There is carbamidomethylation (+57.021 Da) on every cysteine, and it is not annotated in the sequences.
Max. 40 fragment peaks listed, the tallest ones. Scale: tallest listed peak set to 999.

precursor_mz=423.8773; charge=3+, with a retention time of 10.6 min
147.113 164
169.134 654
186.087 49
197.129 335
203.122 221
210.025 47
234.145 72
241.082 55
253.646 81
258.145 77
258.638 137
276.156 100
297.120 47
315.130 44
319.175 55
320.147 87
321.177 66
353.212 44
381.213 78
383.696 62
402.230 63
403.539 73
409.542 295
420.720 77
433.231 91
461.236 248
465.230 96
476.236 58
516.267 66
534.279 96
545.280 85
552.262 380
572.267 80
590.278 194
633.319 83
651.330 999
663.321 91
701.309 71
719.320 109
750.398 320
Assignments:
147.113	y_1
258.145	y_2-H2O
276.156	y_2
297.120	int. EGQ-H2O
315.130	int. EGQ
320.147	b_2-NH3
433.231	b_3-NH3
461.236	y_4
534.279	b_4-NH3
545.280	y_9 2+
572.267	y_5-H2O
590.278	y_5
663.321	b_5-NH3
701.309	y_6-H2O
719.320	y_6
Rank 1: [Carbamyl]-HRLTEEGQEK
Confidence in the match: strong
Could also be: none
Modified residues: carbamylation on the N-terminus | Molecular formula: C51H84N18O20 | Monoisotopic mass: 1268.6109 Da | Precursor mass error: -0.7 ppm | Explained intensity: 26% | Cleavages seen: 6 of 9 | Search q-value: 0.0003 | Protein: Nuclear speckle splicing regulatory protein 1 (NSRP1, Q9H0G5) | Protein's organism: Homo sapiens | Residues whose order the peaks leave open: R2-T4, G7-Q8

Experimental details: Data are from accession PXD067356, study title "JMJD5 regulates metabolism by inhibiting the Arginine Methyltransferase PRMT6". The study's record names Homo sapiens and Mus musculus. Experimental condition: genotype: JMJD5 catalytically dead mutant. enzyme=trypsin. MS2 spectra: HCD, acquired on Orbitrap Fusion Lumos.